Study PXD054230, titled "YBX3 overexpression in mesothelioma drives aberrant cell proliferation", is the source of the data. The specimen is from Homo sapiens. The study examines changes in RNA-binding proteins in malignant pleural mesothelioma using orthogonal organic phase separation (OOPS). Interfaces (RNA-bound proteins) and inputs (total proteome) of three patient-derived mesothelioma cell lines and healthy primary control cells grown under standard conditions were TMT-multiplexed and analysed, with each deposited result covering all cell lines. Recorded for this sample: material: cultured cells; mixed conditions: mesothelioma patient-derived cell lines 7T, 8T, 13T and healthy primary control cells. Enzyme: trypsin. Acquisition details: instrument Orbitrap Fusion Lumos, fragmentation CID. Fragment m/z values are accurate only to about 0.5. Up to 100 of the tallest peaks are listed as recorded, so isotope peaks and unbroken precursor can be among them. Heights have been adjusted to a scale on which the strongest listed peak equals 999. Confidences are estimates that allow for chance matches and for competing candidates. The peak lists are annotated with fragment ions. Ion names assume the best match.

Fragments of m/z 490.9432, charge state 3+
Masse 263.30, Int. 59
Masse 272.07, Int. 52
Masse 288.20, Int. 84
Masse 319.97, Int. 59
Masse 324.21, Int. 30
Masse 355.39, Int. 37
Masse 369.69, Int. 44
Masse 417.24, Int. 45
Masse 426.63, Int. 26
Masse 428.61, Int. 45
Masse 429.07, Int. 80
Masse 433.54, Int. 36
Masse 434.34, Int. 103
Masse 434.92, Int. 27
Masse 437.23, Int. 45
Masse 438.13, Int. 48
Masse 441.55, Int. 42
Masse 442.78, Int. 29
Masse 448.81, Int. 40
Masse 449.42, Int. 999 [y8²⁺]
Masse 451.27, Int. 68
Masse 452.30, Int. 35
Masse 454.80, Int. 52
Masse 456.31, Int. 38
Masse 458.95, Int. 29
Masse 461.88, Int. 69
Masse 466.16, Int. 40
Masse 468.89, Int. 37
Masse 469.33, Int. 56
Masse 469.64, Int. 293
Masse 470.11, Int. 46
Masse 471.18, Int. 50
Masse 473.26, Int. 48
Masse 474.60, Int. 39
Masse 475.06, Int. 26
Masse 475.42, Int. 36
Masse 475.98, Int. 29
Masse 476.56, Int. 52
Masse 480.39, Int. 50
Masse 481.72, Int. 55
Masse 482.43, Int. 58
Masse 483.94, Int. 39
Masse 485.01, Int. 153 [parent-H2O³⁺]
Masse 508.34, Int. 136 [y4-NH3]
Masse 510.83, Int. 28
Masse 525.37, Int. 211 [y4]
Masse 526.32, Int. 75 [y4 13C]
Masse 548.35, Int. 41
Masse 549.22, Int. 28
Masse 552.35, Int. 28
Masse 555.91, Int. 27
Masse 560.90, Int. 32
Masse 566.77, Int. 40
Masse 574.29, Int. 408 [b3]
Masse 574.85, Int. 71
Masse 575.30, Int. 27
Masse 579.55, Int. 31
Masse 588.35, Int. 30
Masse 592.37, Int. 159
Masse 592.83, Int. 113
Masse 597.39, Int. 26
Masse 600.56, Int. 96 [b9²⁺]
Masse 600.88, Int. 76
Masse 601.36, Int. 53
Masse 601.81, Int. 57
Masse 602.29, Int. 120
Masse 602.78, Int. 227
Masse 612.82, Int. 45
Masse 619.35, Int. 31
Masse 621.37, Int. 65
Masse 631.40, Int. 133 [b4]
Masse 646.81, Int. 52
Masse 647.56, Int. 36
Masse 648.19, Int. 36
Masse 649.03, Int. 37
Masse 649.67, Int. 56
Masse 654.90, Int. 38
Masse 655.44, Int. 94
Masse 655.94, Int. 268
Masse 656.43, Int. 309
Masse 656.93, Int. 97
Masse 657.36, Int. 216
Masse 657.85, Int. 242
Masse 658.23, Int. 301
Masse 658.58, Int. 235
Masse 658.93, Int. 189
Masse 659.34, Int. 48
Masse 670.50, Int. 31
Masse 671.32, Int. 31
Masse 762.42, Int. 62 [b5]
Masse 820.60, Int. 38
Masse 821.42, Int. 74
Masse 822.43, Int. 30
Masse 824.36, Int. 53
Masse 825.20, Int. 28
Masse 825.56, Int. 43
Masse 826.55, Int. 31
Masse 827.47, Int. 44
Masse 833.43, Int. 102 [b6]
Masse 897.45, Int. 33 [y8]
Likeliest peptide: [TMTpro]-GPDGMALPRPR
Assignment confidence: 99%
Modified residues: a TMTpro tag on the N-terminus
Calculated mass: 1469.8098 Da
Mass error: -1.3 ppm
Cleavages seen: 6 of 10
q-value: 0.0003
Measured neutral mass: 1469.808 Da